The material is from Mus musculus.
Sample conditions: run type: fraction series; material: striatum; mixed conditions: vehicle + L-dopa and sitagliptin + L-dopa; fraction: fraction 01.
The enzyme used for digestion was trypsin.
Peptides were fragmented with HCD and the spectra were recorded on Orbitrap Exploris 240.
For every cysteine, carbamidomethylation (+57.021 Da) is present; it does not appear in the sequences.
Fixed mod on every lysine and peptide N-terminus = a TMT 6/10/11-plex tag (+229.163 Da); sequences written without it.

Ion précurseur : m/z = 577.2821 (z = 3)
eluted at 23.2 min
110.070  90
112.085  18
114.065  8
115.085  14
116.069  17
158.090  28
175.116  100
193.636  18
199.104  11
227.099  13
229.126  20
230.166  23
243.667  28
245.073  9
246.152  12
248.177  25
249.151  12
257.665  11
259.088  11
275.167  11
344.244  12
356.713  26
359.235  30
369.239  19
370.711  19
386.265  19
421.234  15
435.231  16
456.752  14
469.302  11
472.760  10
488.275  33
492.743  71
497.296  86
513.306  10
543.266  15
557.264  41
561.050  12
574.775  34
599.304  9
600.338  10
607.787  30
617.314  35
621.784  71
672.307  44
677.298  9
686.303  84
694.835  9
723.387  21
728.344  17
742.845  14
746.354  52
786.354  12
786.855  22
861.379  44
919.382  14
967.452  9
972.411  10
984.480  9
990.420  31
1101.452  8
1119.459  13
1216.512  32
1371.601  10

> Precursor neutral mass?
1728.824 Da, which is the difference m/z − 1.00728 multiplied by 3.

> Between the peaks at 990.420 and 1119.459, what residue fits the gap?
Taking the difference yields 129.039, in agreement with glutamate (E), residue mass 129.043.

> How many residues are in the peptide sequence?
Number of residues: 12.

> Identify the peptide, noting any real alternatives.
* RQPEEDEEELAR - confident

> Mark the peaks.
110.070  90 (n/a)
112.085  18 (imm(R-NH3))
114.065  8 (n/a)
115.085  14 (n/a)
116.069  17 (n/a)
158.090  28 (y1-NH3)
175.116  100 (y1)
193.636  18 (b1 2+)
199.104  11 (internal PE-CO)
227.099  13 (internal PE)
229.126  20 (y2-NH3)
230.166  23 (intact tag)
243.667  28 (n/a)
245.073  9 (internal ED)
246.152  12 (y2)
248.177  25 (n/a)
249.151  12 (b2-NH3 2+)
257.665  11 (b2 2+)
259.088  11 (internal EE)
275.167  11 (n/a)
344.244  12 (n/a)
356.713  26 (n/a)
359.235  30 (y3)
369.239  19 (n/a)
370.711  19 (b4 2+)
386.265  19 (b1)
421.234  15 (n/a)
435.231  16 (b5 2+)
456.752  14 (n/a)
469.302  11 (n/a)
472.760  10 (n/a)
488.275  33 (y4)
492.743  71 (b6 2+)
497.296  86 (b2-NH3)
513.306  10 (n/a)
543.266  15 (n/a)
557.264  41 (b7 2+)
561.050  12 (n/a)
574.775  34 (n/a)
599.304  9 (y5-H2O)
600.338  10 (n/a)
607.787  30 (n/a)
617.314  35 (y5)
621.784  71 (b8 2+)
672.307  44 (n/a)
677.298  9 (b9-H2O 2+)
686.303  84 (b9 2+)
694.835  9 (n/a)
723.387  21 (b4-NH3)
728.344  17 (y6-H2O)
742.845  14 (b10 2+)
746.354  52 (y6)
786.354  12 (n/a)
786.855  22 (n/a)
861.379  44 (y7)
919.382  14 (n/a)
967.452  9 (b6-NH3)
972.411  10 (y8-H2O)
984.480  9 (b6)
990.420  31 (y8)
1101.452  8 (y9-H2O)
1119.459  13 (y9)
1216.512  32 (y10)
1371.601  10 (b9)

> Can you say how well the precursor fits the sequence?
Error -13.7 ppm vs. calculated m/z 577.2900.